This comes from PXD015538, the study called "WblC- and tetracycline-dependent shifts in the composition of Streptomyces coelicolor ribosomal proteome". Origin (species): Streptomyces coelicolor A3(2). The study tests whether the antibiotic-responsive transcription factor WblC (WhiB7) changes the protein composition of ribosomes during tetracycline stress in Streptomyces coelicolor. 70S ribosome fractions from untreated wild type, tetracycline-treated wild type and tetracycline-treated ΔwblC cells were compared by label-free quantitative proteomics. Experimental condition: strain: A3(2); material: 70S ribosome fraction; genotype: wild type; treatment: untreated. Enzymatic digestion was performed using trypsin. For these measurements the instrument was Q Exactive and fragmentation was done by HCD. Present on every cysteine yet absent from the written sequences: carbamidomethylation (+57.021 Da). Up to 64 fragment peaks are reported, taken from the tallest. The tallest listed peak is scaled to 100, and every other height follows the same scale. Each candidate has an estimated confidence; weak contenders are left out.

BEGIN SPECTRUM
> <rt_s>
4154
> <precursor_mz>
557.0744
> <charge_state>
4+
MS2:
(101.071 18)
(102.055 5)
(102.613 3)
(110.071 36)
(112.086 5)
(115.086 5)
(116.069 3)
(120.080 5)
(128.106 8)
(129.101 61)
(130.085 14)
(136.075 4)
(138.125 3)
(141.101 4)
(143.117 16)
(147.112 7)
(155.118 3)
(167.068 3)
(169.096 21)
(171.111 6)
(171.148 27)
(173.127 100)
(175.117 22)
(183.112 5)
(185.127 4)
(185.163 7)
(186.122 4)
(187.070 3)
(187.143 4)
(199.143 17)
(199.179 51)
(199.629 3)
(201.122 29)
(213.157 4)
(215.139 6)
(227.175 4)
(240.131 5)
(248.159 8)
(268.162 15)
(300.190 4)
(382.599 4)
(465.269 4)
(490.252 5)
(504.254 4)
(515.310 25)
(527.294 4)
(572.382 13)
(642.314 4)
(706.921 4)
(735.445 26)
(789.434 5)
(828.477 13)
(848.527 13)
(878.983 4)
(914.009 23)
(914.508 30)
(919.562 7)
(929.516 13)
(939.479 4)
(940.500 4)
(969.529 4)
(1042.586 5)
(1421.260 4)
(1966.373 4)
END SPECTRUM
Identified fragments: 175.117 y1 +R, 572.382 y5, 735.445 y6 +Y, 848.527 y7 +L, 919.562 y8 +A, 706.921 y12++, 914.009 y16++, 201.122 b2 +TV, 300.190 b3 +V, 969.529 b9, 183.112 b2-H2O, 173.127 a2, 102.055 imm. E, 110.071 imm. H, 112.086 imm. R-NH3, 136.075 imm. Y, 914.508 y16++ isotope
ID: TVVVAVEDRVTHALYGKVIR
Reliability: firm
Elemental formula: C100H169N29O28; Calculated monoisotopic mass: 2224.2692 Da; Precursor error: -0.3 ppm; Matched intensity: 42%; Protein match: Small ribosomal subunit protein uS17 (rpsQ, Q9L0D1); Organism: Streptomyces coelicolor